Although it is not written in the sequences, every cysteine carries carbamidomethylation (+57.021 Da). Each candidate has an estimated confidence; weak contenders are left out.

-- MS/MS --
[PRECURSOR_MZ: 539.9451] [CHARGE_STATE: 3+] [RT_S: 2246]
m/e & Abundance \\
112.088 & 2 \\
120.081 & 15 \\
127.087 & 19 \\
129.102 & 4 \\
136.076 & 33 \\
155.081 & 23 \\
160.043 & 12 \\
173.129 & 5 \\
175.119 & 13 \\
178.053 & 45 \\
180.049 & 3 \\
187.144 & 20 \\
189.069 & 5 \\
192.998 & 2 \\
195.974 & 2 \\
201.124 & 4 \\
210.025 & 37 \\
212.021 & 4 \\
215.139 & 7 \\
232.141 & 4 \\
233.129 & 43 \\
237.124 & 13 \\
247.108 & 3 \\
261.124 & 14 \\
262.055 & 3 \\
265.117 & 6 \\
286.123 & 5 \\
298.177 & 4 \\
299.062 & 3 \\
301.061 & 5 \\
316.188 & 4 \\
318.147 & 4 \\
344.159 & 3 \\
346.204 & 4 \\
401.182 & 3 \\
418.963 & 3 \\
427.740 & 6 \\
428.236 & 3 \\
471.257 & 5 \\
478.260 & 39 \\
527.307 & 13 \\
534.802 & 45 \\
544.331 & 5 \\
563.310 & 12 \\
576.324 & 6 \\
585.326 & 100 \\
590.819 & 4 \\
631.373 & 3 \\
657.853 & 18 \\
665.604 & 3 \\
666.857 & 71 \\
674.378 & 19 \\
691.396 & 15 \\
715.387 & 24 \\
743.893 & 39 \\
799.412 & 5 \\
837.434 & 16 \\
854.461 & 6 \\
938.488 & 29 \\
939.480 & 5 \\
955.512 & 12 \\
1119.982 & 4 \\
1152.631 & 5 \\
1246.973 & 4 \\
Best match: MGPYTITYFGVRGR
ID confidence: 99%
PTMs: none; Formula: C74H112N20O19S; Calculated mass: 1616.8133 Da; Precursor error: +0.1 ppm; Cleavages seen: 11 of 13; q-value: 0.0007; From protein: Glutathione S-transferase (GSTP1, B5XGZ2); Location: 1-14; Organism: Salmo salar; Precursor neutral mass: 1616.813 Da
Fragment assignments:
- y(1) +R, 175.119
- y(2) +G, 232.141
- y(5) +GVR, 544.331
- y(6) +F, 691.396
- y(6) 2+, 346.204
- y(7) +Y, 854.461
- y(7) 2+, 427.740
- y(8) +T, 955.512
- y(8) 2+, 478.260
- y(9) 2+ +I, 534.802
- y(10) 2+ +T, 585.326
- y(11) 2+ +Y, 666.857
- y(12) 2+ +P, 715.387
- y(13) 2+ +G, 743.893
- b(2) +MG, 189.069
- b(3) +P, 286.123
- y(5)-NH3, 527.307
- y(6)-NH3, 674.378
- y(7)-NH3, 837.434
- y(8)-NH3, 938.488
- y(10)-H2O 2+, 576.324
- y(11)-H2O 2+, 657.853
- int(GP-CO), 127.087
- int(GP), 155.081
- int(TI-CO), 187.144
- int(TI), 215.139
- int(PY-CO), 233.129
- int(YT-CO), 237.124
- int(YT-H2O), 247.108
- int(PY), 261.124
- int(YT), 265.117
- int(TIT-H2O), 298.177
- int(TIT), 316.188
- int(GPY), 318.147
- immonium R-NH3, 112.088
- immonium F, 120.081
- immonium Y, 136.076

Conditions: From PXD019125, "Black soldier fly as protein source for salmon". The sample analysed here came from Salmo salar. The study tested how diets with graded levels of black soldier fly larvae meal or paste, replacing part of the protein of a fishmeal and plant protein control diet, affect gut health, immune response and the skin mucus proteome of pre-smolt Atlantic salmon. Seven diets (two controls, three larvae meal levels, two larvae paste levels) were fed to triplicate tanks for seven weeks, and skin mucus from three fish per diet was analysed by label-free proteomics. Skin mucus soluble protein (20 µg in PBS, pH 8 with ammonium bicarbonate) digested with trypsin overnight; nanoLC (Ultimate 3000) coupled to Q Exactive LC-MS/MS; MaxQuant label-free (MaxLFQ) quantification against salmon proteome. The sample: material: skin mucus; time: 7 weeks of feeding. The sample was digested using trypsin. MS instrument: Q Exactive | fragmentation: HCD.